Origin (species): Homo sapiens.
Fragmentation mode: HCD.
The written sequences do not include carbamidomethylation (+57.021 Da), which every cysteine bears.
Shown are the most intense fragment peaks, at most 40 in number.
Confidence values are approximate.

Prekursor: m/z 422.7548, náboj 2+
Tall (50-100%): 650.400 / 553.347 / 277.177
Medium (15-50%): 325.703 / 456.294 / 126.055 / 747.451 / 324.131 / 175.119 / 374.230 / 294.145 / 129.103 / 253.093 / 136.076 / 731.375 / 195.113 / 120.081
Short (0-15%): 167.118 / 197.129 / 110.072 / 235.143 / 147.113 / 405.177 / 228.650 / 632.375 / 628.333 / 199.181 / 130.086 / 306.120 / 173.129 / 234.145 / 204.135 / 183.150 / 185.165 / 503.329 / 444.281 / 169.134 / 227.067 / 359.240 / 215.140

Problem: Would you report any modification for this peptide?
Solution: Negative.

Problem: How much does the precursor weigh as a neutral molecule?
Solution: A neutral mass of 843.495 Da follows from (m/z − 1.00728) × 2.

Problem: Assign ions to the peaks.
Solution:
* 167.12 = a2
* 175.12 = y1
* 195.11 = b2
* 228.65 = y4++
* 277.18 = y5++
* 325.70 = y6++
* 359.24 = y3
* 374.23 = y7++
* 456.29 = y4
* 553.35 = y5
* 650.40 = y6
* 747.45 = y7

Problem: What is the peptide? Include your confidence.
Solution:
#1 PPPPPIAR (high)